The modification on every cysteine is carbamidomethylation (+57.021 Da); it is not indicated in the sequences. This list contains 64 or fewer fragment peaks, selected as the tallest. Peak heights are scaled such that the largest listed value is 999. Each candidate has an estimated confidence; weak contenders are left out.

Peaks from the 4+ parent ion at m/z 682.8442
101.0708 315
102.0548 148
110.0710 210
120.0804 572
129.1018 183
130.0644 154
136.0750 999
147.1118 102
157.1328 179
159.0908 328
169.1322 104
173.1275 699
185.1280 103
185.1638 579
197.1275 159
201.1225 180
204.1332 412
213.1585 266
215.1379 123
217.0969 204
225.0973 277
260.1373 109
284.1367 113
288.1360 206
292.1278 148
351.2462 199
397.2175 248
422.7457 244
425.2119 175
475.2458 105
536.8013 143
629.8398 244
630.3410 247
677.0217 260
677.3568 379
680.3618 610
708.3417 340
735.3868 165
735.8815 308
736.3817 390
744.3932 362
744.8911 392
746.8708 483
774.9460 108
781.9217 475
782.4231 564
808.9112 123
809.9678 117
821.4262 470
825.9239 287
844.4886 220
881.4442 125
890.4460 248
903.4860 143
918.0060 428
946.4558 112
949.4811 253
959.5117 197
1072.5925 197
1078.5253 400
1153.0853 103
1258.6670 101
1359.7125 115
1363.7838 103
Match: SLSHPWLQEYQTWLDLRELEGK
Confidence in the match: near certain, 99%
Other contenders: none in contention
Elemental formula: C125H186N32O37
Theoretical neutral mass: 2727.3657 Da
Precursor mass error: -6.6 ppm
Share of listed intensity explained: 63%
Backbone bonds with an ion: 14 of 21
Protein: Serine/threonine-protein kinase D2 (PRKD2, Q9BZL6)
Location: 801-822
Species: Homo sapiens
Precursor neutral mass: 2727.348 Da
Order not shown by the fragments: S1-L2, S3-H4, P5-W6, L16-E20
Fragment annotation:
m/z 147.1118: y1
m/z 204.1332: y2
m/z 844.4886: y7
m/z 422.7457: y7++
m/z 959.5117: y8
m/z 1072.5925: y9
m/z 536.8013: y9++
m/z 1258.6670: y10
m/z 629.8398: y10++
m/z 1359.7125: y11
m/z 680.3618: y11++
m/z 744.3932: y12++
m/z 825.9239: y13++
m/z 890.4460: y14++
m/z 201.1225: b2
m/z 425.2119: b4
m/z 708.3417: b6
m/z 821.4262: b7
m/z 949.4811: b8
m/z 475.2458: b8++
m/z 1078.5253: b9
m/z 129.1018: y1-H2O
m/z 735.3868: y12-H2O++
m/z 735.8815: y12-NH3++
m/z 881.4442: y14-H2O++
m/z 173.1275: a2
m/z 397.2175: a4
m/z 225.0973: internal-SH
m/z 284.1367: internal-PW
m/z 292.1278: internal-YQ
m/z 101.0708: imm(Q)
m/z 102.0548: imm(E)
m/z 110.0710: imm(H)
m/z 136.0750: imm(Y)
m/z 159.0908: imm(W)
m/z 630.3410: y10++ iso1
m/z 736.3817: y12-NH3++ iso1
m/z 744.8911: y12++ iso1

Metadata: The sample was obtained from Homo sapiens. Recorded for this sample: extract: whole proteome; method: triplex SILAC (light/medium/heavy), basic reversed-phase fractionation, Q Exactive; silac mix: light lenalidomide 1 uM, medium lenalidomide 10 uM, heavy DMSO; fraction: 23. The protein sample was treated with trypsin for digestion. Method used for fragmentation: HCD.